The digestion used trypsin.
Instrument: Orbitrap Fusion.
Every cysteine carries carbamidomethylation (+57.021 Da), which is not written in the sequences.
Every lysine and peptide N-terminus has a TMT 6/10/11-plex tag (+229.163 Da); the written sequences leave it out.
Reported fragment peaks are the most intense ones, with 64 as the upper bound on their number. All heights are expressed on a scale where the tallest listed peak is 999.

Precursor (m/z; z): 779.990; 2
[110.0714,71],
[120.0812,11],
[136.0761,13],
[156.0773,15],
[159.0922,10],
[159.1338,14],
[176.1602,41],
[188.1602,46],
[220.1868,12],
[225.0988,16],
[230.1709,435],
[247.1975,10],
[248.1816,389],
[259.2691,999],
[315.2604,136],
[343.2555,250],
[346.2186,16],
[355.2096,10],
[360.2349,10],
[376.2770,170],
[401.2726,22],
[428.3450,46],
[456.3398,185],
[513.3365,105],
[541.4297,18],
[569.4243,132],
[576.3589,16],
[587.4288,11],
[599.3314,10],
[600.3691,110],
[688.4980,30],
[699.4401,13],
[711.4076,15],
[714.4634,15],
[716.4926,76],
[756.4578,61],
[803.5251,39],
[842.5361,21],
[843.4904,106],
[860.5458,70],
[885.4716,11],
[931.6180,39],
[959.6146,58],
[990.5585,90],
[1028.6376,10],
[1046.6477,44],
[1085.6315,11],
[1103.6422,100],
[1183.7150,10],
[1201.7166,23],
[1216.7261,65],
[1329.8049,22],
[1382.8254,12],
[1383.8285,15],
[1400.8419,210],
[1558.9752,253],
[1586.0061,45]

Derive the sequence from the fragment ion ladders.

Precursor (2+) at m/z 779.990: neutral mass 1557.965 Da.

In the y series, reading runs from the C-terminus and begins at water plus a proton (19.018):
y1 376.2770: +357.2592 = K(+229.16)
y2 513.3365: +137.0595 = H
y3 600.3691: +87.0326 = S
y4 699.4401: +99.0710 = V
y5 756.4578: +57.0177 = G
y6 843.4904: +87.0326 = S
y7 990.5585: +147.0681 = F
y8 1103.6422: +113.0837 = L/I
y9 1216.7261: +113.0839 = L/I
Remaining mass between the last y ion and MH+: 342.25 = L/I with the terminal +229.16

b series, reading in from the N-terminus, initial value a proton (1.007):
b1 343.2555: +342.2482 = L/I with the terminal +229.16
b2 456.3398: +113.0843 = L/I
b3 569.4243: +113.0845 = L/I
b4 716.4926: +147.0683 = F
b5 803.5251: +87.0325 = S
b6 860.5458: +57.0207 = G
b7 959.6146: +99.0688 = V
b8 1046.6477: +87.0331 = S
b9 1183.7150: +137.0673 = H
Mass difference, last b ion to MH+ minus H2O: 357.25 = K(+229.16)

The matched peptide is LILFSGVSHK, calculated mass 1557.965 Da. The mass differences alone cannot distinguish L from I.

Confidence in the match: 0.99
Ion assignments: H immonium = 110.0714 | F immonium = 120.0812 | internal SH = 225.0988 | cleaved tag = 230.1709 | a(1) = 315.2604 | b(1) = 343.2555 | y(1) = 376.2770 | a(2) = 428.3450 | b(2) = 456.3398 | y(2) = 513.3365 | a(3) = 541.4297 | b(3) = 569.4243 | y(3) = 600.3691 | a(4) = 688.4980 | y(4) = 699.4401 | b(4) = 716.4926 | y(5) = 756.4578 | b(5) = 803.5251 | b(6)-H2O = 842.5361 | y(6) = 843.4904 | b(6) = 860.5458 | a(7) = 931.6180 | b(7) = 959.6146 | y(7) = 990.5585 | b(8)-H2O = 1028.6376 | b(8) = 1046.6477 | y(8)-H2O = 1085.6315 | y(8) = 1103.6422 | b(9) = 1183.7150 | y(9) = 1216.7261 | prec = 1558.9752